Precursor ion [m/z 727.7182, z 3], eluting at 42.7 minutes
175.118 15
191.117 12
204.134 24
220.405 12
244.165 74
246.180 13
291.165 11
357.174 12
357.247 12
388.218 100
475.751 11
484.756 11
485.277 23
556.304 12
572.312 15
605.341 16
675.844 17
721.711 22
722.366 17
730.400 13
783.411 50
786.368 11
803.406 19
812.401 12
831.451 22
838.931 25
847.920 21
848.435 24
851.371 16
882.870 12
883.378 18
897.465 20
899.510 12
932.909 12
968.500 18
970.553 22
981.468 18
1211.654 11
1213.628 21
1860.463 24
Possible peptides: {"RSIGASPNPFSVHTATAVPSGK": "near certain"}
Molecular formula: C95H153N29O30
Theoretical neutral mass: 2180.1338 Da
Mass error: -0.5 ppm
Intensity explained: 55%
Bonds covered: 11 of 21
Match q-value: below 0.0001
Source protein: DNA polymerase alpha catalytic subunit (POLA1, P09884)
Measured neutral mass: 2180.133 Da
Order not shown by the fragments: R1-A5, P7-N8, P9-V12, A15-T16, G21-K22
Matched peaks: y2 204.134, y3 291.165, y4 388.218, y10-H2O^2+ 475.751, y10^2+ 484.756, b5 485.277, b6 572.312, b13^2+ 675.844, precursor-H2O^3+ 721.711, y8 730.400, b8 783.411, b16-H2O^2+ 803.406, b16^2+ 812.401, y9 831.451, b17-H2O^2+ 838.931, b17^2+ 847.920, b18^2+ 897.465, y10 968.500, b12 1213.628

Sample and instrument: The biological material was derived from Homo sapiens. The sample: strain: HEK293; material: cell lysate; extract: GFP-Trap affinity pull-down. Protein digestion was performed with trypsin. Run on Q Exactive HF-X, fragmented with HCD.